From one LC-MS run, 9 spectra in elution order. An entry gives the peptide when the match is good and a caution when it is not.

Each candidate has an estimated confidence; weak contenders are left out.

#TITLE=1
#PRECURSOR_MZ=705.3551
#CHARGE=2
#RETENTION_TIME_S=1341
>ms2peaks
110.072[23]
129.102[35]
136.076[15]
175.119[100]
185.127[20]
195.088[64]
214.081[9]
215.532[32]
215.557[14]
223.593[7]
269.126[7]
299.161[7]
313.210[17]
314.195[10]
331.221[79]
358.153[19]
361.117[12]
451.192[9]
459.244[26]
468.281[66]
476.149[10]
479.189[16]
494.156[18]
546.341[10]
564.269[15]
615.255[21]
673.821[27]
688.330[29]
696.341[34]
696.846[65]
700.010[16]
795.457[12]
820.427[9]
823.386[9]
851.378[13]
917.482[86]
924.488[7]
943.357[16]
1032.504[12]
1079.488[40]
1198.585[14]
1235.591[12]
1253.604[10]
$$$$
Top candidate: GHYQEHVIDRR
Estimated confidence: high, 99%
Competing matches: none found
Peaks accounted for: [(175.119, "y1+"), (331.221, "y2+"), (795.457, "y6+"), (195.088, "b2+"), (358.153, "b3+"), (615.255, "b5+"), (851.378, "b7+"), (1079.488, "b9+"), (1235.591, "b10+"), (313.210, "y2-H2O+"), (314.195, "y2-NH3+"), (1198.585, "y9-NH3+"), (823.386, "a7+"), (696.341, "p-H2O++"), (696.846, "p-NH3++"), (110.072, "imm H"), (136.076, "imm Y")]

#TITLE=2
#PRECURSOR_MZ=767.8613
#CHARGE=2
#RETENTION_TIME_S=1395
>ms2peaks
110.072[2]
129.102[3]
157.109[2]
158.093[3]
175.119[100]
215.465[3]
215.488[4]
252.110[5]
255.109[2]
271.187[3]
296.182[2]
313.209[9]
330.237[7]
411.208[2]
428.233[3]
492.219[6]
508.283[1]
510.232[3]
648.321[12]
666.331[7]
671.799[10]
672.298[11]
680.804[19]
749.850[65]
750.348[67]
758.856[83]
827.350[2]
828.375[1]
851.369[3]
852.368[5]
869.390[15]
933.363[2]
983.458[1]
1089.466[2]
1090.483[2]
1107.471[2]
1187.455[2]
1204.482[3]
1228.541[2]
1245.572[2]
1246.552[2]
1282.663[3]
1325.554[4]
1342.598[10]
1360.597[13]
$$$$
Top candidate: RRDYYDRGYDR
Estimated confidence: high, 99%
Competing matches: none found
Peaks accounted for: [(175.119, "y1+"), (510.232, "y4+"), (666.331, "y5+"), (1107.471, "y8+"), (313.209, "b2+"), (428.233, "b3+"), (869.390, "b6+"), (1245.572, "b9+"), (1360.597, "b10+"), (680.804, "b10++"), (157.109, "y1-H2O+"), (158.093, "y1-NH3+"), (492.219, "y4-H2O+"), (648.321, "y5-H2O+"), (1089.466, "y8-H2O+"), (1204.482, "y9-H2O+"), (296.182, "b2-NH3+"), (411.208, "b3-NH3+"), (851.369, "b6-H2O+"), (852.368, "b6-NH3+"), (1228.541, "b9-NH3+"), (1342.598, "b10-H2O+"), (671.799, "b10-H2O++"), (672.298, "b10-NH3++"), (758.856, "p-H2O++")]

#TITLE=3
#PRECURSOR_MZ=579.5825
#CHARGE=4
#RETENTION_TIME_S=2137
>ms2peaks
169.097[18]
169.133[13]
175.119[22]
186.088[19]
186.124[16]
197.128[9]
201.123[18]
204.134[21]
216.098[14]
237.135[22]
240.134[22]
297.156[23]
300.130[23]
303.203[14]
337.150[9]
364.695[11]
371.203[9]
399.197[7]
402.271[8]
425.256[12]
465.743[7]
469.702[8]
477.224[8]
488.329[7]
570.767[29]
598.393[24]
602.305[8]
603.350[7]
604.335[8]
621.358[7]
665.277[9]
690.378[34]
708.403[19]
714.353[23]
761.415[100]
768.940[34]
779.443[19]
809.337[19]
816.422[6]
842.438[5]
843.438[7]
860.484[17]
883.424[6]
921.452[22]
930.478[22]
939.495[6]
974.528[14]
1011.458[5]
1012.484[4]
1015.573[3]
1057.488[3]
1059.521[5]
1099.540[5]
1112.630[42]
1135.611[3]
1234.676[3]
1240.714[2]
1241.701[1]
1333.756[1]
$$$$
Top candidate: SQKPVPAAPAQKPGTSTAPVVVGK
Estimated confidence: fairly high, 90%
Competing matches: none found
Peaks accounted for: [(204.134, "y2+"), (303.203, "y3+"), (402.271, "y4+"), (598.393, "y6+"), (1015.573, "y11+"), (1112.630, "y12+"), (768.940, "y16++"), (216.098, "b2+"), (708.403, "b7+"), (779.443, "b8+"), (186.124, "y2-H2O+"), (240.134, "int. PAA"), (297.156, "int. PAQ")]

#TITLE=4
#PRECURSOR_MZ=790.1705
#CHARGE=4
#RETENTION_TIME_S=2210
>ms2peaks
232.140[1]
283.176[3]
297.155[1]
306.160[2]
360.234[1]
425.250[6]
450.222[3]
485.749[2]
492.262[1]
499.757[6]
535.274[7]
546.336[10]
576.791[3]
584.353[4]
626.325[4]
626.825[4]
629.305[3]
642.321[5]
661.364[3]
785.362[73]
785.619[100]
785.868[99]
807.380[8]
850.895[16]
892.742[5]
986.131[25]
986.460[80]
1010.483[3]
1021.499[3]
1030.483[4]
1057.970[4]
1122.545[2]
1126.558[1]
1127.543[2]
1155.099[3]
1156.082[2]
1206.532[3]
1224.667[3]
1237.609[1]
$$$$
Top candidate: RIVTAAGAENIQKPDEKVDESGPPAPSKPR
Estimated confidence: low, 60%
Competing matches: another sequence or form - low, 40%
Peaks accounted for: [(584.353, "y5+"), (425.250, "y8++"), (1237.609, "y12+"), (492.262, "b10++"), (1224.667, "b12+"), (1126.558, "b21++"), (1155.099, "b22++")]

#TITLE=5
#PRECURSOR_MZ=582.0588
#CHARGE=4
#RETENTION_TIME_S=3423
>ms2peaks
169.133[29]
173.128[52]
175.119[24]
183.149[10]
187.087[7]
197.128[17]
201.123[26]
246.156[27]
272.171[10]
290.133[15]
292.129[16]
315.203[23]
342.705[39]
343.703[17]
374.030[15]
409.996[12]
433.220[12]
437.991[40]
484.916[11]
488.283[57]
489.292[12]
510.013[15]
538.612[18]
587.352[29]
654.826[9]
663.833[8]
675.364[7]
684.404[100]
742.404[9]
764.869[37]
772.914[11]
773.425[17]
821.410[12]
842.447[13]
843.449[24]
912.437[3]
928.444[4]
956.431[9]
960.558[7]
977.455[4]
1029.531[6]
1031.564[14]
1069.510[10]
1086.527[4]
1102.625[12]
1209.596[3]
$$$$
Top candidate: [Gln->pyro-Glu]-QALHSGQNHLKEMAIPVLEAR
Estimated confidence: high, 99%
Competing matches: none found
Peaks accounted for: [(175.119, "y1+"), (246.156, "y2+"), (488.283, "y4+"), (587.352, "y5+"), (684.404, "y6+"), (342.705, "y6++"), (433.220, "b4+"), (956.431, "b9+"), (1069.510, "b10+"), (663.833, "b12++"), (764.869, "b14++"), (821.410, "b15++"), (654.826, "b12-H2O++"), (928.444, "a9+"), (169.133, "int. PV-CO"), (197.128, "int. PV")]

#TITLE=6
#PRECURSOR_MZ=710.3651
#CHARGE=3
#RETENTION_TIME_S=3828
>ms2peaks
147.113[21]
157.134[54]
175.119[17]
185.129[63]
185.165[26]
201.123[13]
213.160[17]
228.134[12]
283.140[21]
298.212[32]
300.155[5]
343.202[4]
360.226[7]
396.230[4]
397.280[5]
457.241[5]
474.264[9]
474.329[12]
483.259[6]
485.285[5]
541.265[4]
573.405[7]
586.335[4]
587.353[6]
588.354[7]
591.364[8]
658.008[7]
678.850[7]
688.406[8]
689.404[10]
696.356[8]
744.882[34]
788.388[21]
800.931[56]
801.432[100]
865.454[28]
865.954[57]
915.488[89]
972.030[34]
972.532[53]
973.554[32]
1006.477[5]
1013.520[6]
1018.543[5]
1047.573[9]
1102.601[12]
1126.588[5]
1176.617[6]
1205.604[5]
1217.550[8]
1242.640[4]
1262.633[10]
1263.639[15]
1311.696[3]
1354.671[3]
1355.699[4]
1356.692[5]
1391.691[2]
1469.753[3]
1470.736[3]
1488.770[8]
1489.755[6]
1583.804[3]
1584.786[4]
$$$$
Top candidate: ASPANLSPQSEVYGHFLGVR
Estimated confidence: fairly high, 90%
Competing matches: none found
Peaks accounted for: [(175.119, "y1+"), (591.364, "y5+"), (1047.573, "y9+"), (1176.617, "y10+"), (1263.639, "y11+"), (1391.691, "y12+"), (696.356, "y12++"), (1488.770, "y13+"), (744.882, "y13++"), (788.388, "y14++"), (1470.736, "y13-H2O+"), (228.134, "a3+")]

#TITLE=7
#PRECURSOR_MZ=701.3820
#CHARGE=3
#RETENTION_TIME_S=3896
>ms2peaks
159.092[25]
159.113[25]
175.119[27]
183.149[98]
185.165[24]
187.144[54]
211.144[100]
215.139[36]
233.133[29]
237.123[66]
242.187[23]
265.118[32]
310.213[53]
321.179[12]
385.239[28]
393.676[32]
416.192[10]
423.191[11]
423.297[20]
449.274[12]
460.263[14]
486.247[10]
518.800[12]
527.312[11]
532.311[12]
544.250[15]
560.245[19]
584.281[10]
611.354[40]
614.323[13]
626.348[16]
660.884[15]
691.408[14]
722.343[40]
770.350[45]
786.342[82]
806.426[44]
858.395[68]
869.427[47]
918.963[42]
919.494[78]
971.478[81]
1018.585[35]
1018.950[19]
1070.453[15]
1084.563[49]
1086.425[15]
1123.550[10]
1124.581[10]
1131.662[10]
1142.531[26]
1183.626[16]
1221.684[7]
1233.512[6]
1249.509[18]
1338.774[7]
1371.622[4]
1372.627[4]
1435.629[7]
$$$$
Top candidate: TRQLDEDLLVLDELKSSK
Estimated confidence: high, 99%
Competing matches: none found
Peaks accounted for: [(321.179, "y3+"), (449.274, "y4+"), (691.408, "y6+"), (806.426, "y7+"), (919.494, "y8+"), (460.263, "y8++"), (1018.585, "y9+"), (1131.662, "y10+"), (614.323, "b5+"), (858.395, "b7+"), (971.478, "b8+"), (486.247, "b8++"), (1084.563, "b9+"), (1183.626, "b10+")]

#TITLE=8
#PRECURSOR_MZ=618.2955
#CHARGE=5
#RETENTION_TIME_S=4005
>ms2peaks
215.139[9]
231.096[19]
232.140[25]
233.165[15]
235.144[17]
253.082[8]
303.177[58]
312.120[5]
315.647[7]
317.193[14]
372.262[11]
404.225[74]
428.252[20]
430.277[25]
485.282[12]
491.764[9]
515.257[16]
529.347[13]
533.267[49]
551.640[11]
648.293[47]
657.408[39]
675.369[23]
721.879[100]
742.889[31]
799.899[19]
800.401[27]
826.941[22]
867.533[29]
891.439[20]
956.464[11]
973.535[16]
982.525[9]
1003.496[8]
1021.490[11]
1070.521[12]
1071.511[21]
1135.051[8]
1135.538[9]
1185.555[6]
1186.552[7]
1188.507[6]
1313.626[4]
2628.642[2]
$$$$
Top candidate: NATEFDFEKDKYDIRIPEDLDETAGR
Estimated confidence: fairly high, 90%
Competing matches: none found
Peaks accounted for: [(232.140, "y2+"), (303.177, "y3+"), (404.225, "y4+"), (533.267, "y5+"), (648.293, "y6+"), (742.889, "y13++"), (800.401, "y14++"), (1003.496, "y17++"), (891.439, "y22+++"), (515.257, "y5-H2O+"), (315.647, "y6-H2O++"), (231.096, "int. TE")]

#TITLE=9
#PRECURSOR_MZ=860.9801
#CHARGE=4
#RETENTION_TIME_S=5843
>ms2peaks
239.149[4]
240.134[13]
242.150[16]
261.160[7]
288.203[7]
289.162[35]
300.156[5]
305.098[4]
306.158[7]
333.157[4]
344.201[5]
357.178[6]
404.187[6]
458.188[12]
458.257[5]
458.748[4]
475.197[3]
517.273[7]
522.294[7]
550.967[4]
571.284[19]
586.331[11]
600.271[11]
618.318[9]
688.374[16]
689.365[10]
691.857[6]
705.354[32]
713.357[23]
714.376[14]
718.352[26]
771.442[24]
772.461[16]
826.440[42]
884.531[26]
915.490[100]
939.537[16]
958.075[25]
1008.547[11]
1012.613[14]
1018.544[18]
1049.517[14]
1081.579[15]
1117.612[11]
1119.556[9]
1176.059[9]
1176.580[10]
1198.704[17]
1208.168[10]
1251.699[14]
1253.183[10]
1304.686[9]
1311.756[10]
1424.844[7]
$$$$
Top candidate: KNNNELLLSGSENLFLMVILWKIPEKELR
Estimated confidence: fairly high, 90%
Competing matches: none found
Peaks accounted for: [(288.203, "y2+"), (771.442, "y6+"), (884.531, "y7+"), (1012.613, "y8+"), (1198.704, "y9+"), (1311.756, "y10+"), (1424.844, "y11+"), (958.075, "y15++"), (1208.168, "y20++"), (1251.699, "y21++"), (600.271, "b5+"), (713.357, "b6+"), (357.178, "b6++"), (826.440, "b7+"), (939.537, "b8+"), (1008.547, "b9-H2O+"), (344.201, "int. LMV")]

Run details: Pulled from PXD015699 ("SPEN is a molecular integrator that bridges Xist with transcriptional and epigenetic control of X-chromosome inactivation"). Sample from Mus musculus. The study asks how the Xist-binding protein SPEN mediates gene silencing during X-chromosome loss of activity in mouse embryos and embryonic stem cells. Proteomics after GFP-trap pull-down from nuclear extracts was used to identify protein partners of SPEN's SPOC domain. The sample: material: nuclear extract; extract: GFP-trap immunoprecipitate. Enzyme: trypsin. Mass spectrometer Q Exactive HF-X, fragmentation HCD.